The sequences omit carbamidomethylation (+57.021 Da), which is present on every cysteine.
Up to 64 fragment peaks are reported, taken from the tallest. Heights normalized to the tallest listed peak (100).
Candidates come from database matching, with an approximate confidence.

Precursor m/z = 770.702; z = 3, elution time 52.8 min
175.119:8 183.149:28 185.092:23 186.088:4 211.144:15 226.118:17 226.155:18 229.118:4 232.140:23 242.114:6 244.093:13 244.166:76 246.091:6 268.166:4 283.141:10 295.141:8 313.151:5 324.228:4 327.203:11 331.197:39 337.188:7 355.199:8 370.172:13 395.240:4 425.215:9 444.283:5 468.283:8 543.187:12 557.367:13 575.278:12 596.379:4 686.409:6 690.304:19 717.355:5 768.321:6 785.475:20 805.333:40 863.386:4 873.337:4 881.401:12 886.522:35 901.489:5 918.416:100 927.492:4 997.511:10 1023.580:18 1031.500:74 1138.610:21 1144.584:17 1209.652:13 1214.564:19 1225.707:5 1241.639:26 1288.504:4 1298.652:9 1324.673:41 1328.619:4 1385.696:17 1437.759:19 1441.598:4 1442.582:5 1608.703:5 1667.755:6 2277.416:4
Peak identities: 244.166 (y2), 331.197 (y3), 444.283 (y4), 557.367 (y5), 686.409 (y6), 785.475 (y7), 886.522 (y8), 1023.580 (y9), 1138.610 (y10), 1209.652 (y11), 1324.673 (y12), 1437.759 (y13), 185.092 (b2), 313.151 (b3), 370.172 (b4), 873.337 (b8), 226.155 (y2-18), 295.141 (b3-18), 283.141 (int PQG)
Putative IDs:
  SPQGMNEEIDADHTVELLSPK | very high
PTMs: none; Formula: C97H156N26O37S; Monoisotopic mass: 2309.0845 Da; Share of listed intensity explained: 39%; Organism: Schistosoma mansoni; Observed mass: 2309.084 Da

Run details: In terms of species, the sample is from Schistosoma mansoni. Sample conditions: material: esophageal fragment; time: adult, 45 days after mouse infection. The sample was digested using trypsin.